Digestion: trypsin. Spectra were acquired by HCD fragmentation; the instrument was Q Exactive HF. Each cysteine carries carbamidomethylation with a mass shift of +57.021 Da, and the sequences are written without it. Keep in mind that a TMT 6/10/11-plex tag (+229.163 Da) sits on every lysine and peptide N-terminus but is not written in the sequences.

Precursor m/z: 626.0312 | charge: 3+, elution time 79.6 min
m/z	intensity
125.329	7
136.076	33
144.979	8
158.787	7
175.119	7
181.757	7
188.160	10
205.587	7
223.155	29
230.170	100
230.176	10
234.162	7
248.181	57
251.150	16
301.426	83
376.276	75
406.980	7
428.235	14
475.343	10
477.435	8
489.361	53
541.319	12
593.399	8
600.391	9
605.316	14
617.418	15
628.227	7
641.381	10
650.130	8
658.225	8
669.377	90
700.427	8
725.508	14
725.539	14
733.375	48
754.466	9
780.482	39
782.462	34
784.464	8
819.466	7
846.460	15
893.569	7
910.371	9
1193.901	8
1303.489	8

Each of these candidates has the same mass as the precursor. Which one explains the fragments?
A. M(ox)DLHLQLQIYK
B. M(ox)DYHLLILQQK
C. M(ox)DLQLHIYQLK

Choose C, M(ox)DLQLHIYQLK. b and y ion matches: 6 for A, 1 for B and 8 for C.

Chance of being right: 99%
Annotated peaks:
m/z 376.276: y1
m/z 489.361: y2
m/z 617.418: y3
m/z 780.482: y4
m/z 893.569: y5
m/z 605.316: b3
m/z 733.375: b4
m/z 846.460: b5
m/z 600.391: y3-NH3
m/z 428.235: b2-CH4SO
m/z 541.319: b3-CH4SO
m/z 669.377: b4-CH4SO
m/z 782.462: b5-CH4SO
m/z 136.076: Imm-Y
m/z 230.170: intact tag